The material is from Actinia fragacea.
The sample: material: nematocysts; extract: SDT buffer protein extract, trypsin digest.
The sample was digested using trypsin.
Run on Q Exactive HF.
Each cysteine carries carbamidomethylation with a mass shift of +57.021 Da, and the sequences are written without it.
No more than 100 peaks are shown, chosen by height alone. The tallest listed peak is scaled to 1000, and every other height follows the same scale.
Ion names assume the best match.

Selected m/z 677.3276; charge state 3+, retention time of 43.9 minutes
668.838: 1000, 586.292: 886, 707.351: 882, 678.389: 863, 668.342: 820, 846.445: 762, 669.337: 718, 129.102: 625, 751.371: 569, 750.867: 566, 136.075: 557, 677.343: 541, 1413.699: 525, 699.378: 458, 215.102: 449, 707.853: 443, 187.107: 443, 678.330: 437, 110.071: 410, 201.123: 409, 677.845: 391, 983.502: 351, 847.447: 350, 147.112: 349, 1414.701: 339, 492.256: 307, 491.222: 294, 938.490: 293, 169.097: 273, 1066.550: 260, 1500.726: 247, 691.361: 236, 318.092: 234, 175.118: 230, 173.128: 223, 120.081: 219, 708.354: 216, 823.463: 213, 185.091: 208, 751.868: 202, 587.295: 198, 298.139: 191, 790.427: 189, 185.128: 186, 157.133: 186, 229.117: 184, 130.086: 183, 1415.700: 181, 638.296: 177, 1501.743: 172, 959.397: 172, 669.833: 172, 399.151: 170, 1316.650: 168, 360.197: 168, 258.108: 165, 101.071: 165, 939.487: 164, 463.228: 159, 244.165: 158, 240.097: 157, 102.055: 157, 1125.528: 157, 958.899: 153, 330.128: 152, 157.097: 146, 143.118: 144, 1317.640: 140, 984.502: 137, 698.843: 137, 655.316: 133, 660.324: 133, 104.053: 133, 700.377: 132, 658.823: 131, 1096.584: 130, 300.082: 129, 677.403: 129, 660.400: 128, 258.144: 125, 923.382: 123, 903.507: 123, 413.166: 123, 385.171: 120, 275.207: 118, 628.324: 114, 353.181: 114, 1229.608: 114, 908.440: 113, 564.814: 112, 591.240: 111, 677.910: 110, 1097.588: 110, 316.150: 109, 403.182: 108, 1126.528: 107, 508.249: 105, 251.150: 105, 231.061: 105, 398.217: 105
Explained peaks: 101.071 immonium Q | 129.102 y_1-H2O | 130.086 y_1-NH3 | 136.075 immonium Y | 147.112 y_1 | 187.107 a_2 | 215.102 b_2 | 275.207 y_2 | 298.139 int DSI-H2O | 300.082 int DDS-H2O | 316.150 int DSI | 318.092 int DDS | 330.128 b_3 | 399.151 b_4-H2O | 403.182 int DSIS | 591.240 int PSYQD | 658.823 y_11 2+ | 660.400 y_6 | 698.843 y_12-NH3 2+ | 707.351 y_12 2+ | 707.853 y_12 2+ M+1 | 708.354 y_12 2+ M+2 | 750.867 y_13 2+ | 751.371 y_13 2+ M+1 | 751.868 y_13 2+ M+2 | 823.463 y_7 | 908.440 y_16 2+ | 938.490 y_8 | 939.487 y_8 M+1 | 1066.550 y_9 | 1229.608 y_10 | 1316.650 y_11 | 1413.699 y_12 | 1414.701 y_12 M+1 | 1415.700 y_12 M+2 | 1500.726 y_13
Sequence: VDDSISPSYQDYANSLKK, probability 99%
Modifications: none
Precursor error: -1.5 ppm
Backbone bonds with an ion: 12 of 17
From protein: Uncharacterized protein LOC116295159 (LOC116295159, A0A6P8HTM5)
Location: 253-270
Residues the ladder does not order: V1-D2, S4-I5, A13-L16